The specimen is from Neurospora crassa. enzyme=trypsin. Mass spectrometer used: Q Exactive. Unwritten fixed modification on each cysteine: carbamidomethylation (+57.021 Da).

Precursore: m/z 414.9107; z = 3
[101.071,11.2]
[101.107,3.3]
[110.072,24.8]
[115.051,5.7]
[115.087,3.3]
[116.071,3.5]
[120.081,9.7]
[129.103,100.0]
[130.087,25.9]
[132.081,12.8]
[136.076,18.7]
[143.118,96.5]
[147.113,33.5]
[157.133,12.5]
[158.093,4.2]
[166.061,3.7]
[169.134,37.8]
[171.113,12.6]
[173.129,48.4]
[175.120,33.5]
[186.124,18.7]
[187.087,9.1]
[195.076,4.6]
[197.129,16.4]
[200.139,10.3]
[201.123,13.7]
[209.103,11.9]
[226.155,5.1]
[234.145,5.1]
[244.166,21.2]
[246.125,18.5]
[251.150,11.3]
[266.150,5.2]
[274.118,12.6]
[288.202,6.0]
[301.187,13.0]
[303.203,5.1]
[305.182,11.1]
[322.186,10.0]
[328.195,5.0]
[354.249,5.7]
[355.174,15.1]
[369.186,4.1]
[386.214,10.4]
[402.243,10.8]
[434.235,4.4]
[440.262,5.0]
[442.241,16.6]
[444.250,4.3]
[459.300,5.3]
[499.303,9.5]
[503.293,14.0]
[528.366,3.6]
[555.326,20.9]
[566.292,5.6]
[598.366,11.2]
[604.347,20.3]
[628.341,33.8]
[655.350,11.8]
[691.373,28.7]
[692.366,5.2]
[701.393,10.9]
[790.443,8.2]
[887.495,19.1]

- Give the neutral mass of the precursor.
  First m/z − 1.00728, then × 3: 1241.710 Da.

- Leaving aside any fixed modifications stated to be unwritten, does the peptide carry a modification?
  No, none to report.

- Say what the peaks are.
  143.118 (a2); 175.120 (y1); 691.373 (y6); 604.347 (y5); 887.495 (y8); 503.293 (y4); 171.113 (b2); 402.243 (y3); 200.139 (a3); 790.443 (y7); 288.202 (y2); 444.250 (y8^2); 158.093 (y1-NH3); 101.107 (imm. K)

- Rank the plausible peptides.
  GLGKPVSTTNLR (confidence 0.99)

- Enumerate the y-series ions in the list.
  y1, y2, y3, y4, y5, y6, y7 and y8.

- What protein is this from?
  Peptidase S59 domain-containing protein (NCU04784, Q7S6Q1), residues 726 to 737.